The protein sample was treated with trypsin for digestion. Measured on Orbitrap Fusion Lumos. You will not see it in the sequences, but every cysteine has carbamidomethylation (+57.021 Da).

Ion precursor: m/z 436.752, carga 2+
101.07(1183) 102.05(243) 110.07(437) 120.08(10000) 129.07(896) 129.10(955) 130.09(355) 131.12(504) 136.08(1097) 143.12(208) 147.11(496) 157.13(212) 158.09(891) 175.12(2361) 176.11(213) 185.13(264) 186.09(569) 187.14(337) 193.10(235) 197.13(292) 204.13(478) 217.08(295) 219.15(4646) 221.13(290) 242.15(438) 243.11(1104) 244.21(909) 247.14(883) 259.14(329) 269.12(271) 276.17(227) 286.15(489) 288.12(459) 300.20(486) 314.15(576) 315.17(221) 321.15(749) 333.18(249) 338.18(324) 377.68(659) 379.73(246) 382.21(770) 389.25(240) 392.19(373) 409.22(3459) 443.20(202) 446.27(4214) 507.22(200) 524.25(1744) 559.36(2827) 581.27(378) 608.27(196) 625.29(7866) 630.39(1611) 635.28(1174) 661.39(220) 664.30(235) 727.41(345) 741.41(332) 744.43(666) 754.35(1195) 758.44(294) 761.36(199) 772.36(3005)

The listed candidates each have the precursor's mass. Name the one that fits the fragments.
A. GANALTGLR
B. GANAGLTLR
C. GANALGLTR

C, which is GANALGLTR.

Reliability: 99%
Identified fragments: 101.07 = a2, 129.07 = b2, 158.09 = y1-NH3, 175.12 = y1, 242.15 = int ALG, 243.11 = b3, 259.14 = y2-NH3, 276.17 = y2, 286.15 = a4, 314.15 = b4, 389.25 = y3, 409.22 = b5-H2O, 446.27 = y4, 559.36 = y5, 630.39 = y6, 727.41 = y7-NH3, 744.43 = y7